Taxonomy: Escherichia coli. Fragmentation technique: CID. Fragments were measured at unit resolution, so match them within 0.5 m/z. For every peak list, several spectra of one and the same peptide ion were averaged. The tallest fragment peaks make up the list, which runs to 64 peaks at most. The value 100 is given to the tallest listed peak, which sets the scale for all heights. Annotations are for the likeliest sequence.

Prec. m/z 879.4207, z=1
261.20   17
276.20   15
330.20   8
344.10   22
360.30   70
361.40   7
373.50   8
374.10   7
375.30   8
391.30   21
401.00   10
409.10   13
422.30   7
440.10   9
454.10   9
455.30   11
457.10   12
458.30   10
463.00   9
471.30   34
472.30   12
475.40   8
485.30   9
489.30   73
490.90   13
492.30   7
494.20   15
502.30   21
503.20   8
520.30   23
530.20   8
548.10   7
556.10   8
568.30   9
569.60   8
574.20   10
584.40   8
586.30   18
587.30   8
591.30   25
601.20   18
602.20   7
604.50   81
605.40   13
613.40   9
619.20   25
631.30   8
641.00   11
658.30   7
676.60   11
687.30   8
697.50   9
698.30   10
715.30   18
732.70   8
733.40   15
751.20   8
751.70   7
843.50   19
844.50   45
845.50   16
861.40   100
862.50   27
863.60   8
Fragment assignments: 261.20 y3 +GGK, 360.30 y4 +V, 489.30 y5 +E, 604.50 y6 +D, 276.20 b2 +FQ, 391.30 b3 +D, 520.30 b4 +E, 733.40 b7 +VGG, 471.30 y5-H2O, 502.30 b4-H2O, 591.30 a5, 861.40 precursor-H2O, 361.40 y4 iso1, 472.30 y5-H2O iso1, 503.20 b4-H2O iso1, 605.40 y6 iso1
Putative IDs:
1. FQDEVGGK (0.99)
PTMs: none | Elemental formula: C38H58N10O14 | Calculated mass: 878.4134 Da | Bond coverage: 5 of 7 | Order not fixed by the main ion series: F1-Q2